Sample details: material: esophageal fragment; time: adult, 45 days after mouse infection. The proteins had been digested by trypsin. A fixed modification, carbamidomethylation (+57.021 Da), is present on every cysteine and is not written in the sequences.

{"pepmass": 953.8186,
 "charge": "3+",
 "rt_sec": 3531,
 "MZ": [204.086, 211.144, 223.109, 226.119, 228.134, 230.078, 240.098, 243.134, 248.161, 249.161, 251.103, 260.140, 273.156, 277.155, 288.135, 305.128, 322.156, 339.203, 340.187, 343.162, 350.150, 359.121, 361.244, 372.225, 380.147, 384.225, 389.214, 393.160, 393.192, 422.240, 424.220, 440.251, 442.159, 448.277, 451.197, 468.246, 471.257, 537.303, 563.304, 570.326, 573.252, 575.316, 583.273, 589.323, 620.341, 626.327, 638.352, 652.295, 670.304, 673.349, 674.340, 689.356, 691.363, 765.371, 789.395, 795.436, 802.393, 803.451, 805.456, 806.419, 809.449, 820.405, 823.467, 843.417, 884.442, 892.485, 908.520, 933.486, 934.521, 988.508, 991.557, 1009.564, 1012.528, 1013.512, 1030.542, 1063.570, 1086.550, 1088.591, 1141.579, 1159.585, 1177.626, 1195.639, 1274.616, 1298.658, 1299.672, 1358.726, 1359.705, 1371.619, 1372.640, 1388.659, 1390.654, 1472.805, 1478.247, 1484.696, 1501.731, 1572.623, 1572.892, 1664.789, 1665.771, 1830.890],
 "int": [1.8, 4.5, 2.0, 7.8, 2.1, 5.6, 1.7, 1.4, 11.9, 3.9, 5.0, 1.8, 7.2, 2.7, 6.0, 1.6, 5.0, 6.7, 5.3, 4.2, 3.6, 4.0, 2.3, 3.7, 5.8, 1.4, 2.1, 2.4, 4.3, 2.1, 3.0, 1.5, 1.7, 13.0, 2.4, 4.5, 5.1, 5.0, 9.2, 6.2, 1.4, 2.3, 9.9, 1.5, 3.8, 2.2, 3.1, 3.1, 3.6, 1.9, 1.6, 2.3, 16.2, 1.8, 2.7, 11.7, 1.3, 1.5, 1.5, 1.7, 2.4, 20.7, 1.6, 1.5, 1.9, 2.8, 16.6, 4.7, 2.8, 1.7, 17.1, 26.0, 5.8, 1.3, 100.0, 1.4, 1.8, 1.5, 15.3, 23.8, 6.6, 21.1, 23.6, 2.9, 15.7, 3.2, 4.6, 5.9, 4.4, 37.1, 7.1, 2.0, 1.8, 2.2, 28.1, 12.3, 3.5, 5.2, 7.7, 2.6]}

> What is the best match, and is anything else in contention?
VSGKPTPQLTWYLNDEPIEQDSITK
Match probability: 99%

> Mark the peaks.
1030.542 -> y9, 1388.659 -> y12, 1501.731 -> y13, 1009.564 -> b10, 1159.585 -> y10, 1274.616 -> y11, 1195.639 -> b11, 820.405 -> y7, 991.557 -> b10-H2O, 908.520 -> b9, 691.363 -> y6, 1299.672 -> y22-H2O++, 1141.579 -> y10-H2O, 448.277 -> y4, 248.161 -> y2, 795.436 -> b8, 583.273 -> int(PIEQD), 563.304 -> y5, 226.119 -> b3-H2O, 273.156 -> int(SGK), 339.203 -> int(PQL), 1177.626 -> b11-H2O, 570.326 -> b6, 288.135 -> int(TW), 1371.619 -> y12-NH3, 1012.528 -> y9-H2O, 230.078 -> int(ND), 340.187 -> int(EPI), 1664.789 -> y14, 322.156 -> int(WY-CO), 537.303 -> int(PTPQL), 933.486 -> y8, 468.246 -> int(PIEQ), 211.144 -> int(PI), 343.162 -> int(LND), 359.121 -> int(NDE), 372.225 -> b4, 350.150 -> int(WY), 670.304 -> int(PIEQDS), 638.352 -> int(PTPQLT), 424.220 -> int(PTPQ), 277.155 -> b6-NH3++, 789.395 -> int(PQLTWY), 451.197 -> int(TWY), 361.244 -> y3, 626.327 -> int(PQLTW), 389.214 -> b8-H2O++, 228.134 -> int(LN), 673.349 -> y6-H2O, 260.140 -> int(TW-CO), 674.340 -> y6-NH3, 589.323 -> b11-H2O++, 440.251 -> int(TPQL), 384.225 -> int(GKPT), 243.134 -> int(IE), 802.393 -> y7-H2O, 1013.512 -> y9-NH3

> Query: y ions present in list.
y2, y3, y4, y5, y6, y7, y8, y9, y10, y11, y12, y13 and y14.

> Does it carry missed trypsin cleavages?
No missed cleavages.

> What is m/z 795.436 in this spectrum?
Ion: b8. m/z: 795.436. Corresponds to the first 8 residues (VSGKPTPQ), charge 1+.

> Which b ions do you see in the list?
b4, b6, b8, b9, b10 and b11.